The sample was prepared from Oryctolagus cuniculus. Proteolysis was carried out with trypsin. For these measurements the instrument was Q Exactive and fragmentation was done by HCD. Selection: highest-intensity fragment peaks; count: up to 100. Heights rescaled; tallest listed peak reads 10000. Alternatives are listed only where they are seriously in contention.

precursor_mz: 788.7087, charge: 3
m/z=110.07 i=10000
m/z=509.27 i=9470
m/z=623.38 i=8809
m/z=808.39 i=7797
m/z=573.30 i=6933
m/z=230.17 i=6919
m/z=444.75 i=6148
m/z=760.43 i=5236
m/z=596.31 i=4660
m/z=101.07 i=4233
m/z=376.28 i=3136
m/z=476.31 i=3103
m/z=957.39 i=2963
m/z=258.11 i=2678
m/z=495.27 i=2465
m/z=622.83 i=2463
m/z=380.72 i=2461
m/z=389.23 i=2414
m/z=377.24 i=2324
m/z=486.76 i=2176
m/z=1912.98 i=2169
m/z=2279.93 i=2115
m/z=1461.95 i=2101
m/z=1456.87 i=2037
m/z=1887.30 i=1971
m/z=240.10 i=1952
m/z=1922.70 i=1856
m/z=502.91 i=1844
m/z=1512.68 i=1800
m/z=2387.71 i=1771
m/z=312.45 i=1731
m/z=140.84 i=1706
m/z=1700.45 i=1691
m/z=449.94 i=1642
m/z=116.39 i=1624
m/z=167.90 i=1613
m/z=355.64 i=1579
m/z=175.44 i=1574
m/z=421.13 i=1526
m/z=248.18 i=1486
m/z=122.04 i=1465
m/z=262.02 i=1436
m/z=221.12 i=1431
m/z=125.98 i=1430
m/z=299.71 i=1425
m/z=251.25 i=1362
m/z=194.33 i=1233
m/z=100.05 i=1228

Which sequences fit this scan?
[TMT6plex]-FVFHQEQVYC[Methylthio]PDC[Methylthio]AK[TMT6plex], probability 0.99

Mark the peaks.
110.07: imm. H; 509.27: b6++; 623.38: b3+; 808.39: y5+; 573.30: b7++; 230.17: whole tag; 444.75: b5++; 760.43: b4+; 596.31: y3+; 101.07: imm. Q; 376.28: y1+; 476.31: b2+; 957.39: y6+; 258.11: internal QE; 622.83: b8++; 380.72: b4++; 377.24: b1+; 240.10: internal QE-H2O

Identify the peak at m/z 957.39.
Ion: y6+. m/z: 957.39. Corresponds to the last 6 residues (CPDCAK), charge 1+.

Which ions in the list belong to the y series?
y1, y3, y5 and y6.

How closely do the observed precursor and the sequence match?
Theoretical m/z = 788.7065, thus error = +2.8 ppm.

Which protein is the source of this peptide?
Four and a half LIM domains protein 1 (FHL1, G1U6H6), residues 293 to 307.